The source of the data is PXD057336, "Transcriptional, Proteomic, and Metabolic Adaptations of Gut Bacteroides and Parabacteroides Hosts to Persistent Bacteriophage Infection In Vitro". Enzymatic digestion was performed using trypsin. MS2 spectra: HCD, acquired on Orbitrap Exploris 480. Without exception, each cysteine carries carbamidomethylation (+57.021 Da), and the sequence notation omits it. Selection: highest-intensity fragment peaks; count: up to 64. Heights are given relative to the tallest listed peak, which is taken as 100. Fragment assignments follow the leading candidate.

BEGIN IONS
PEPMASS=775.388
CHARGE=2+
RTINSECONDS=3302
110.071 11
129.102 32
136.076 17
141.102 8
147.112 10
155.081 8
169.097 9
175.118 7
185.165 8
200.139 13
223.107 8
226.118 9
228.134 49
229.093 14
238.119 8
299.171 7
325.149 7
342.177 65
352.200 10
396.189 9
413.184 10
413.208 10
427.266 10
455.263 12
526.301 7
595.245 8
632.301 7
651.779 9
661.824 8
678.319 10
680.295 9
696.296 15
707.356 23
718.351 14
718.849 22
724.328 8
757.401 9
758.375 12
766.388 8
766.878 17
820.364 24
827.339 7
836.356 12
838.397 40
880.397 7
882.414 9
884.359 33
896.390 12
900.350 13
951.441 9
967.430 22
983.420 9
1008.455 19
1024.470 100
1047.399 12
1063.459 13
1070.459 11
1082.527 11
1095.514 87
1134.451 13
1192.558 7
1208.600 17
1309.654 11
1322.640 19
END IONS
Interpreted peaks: {"147.112": "y1 +K", "707.356": "y6", "838.397": "y7 +M", "1024.470": "y8 +W", "1095.514": "y9 +A", "1208.600": "y10 +L", "1322.640": "y11 +N", "661.824": "y11^2", "718.849": "y12^2 +N", "228.134": "b2 +IN", "342.177": "b3 +N", "455.263": "b4 +L", "526.301": "b5 +A", "129.102": "y1-18", "325.149": "b3-17", "200.139": "a2", "427.266": "a4", "766.388": "parent-18^2", "766.878": "parent-17^2", "229.093": "internal NN", "299.171": "internal NLA"}
ID: INNLAWMSDETKK
Assignment confidence: 0.99
Theoretical neutral mass: 1548.7606 Da
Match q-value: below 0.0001
Likely interfering peptide: TLHPDNM[Oxidation]AAGPASYGMTDTM[Oxidation]GR/3 at m/z 776.00, with y1 175.118, b3 352.200, b6 678.319, y6 696.296, y7 827.339, y8 884.359, b8 896.390, b9 967.430, y10 1134.451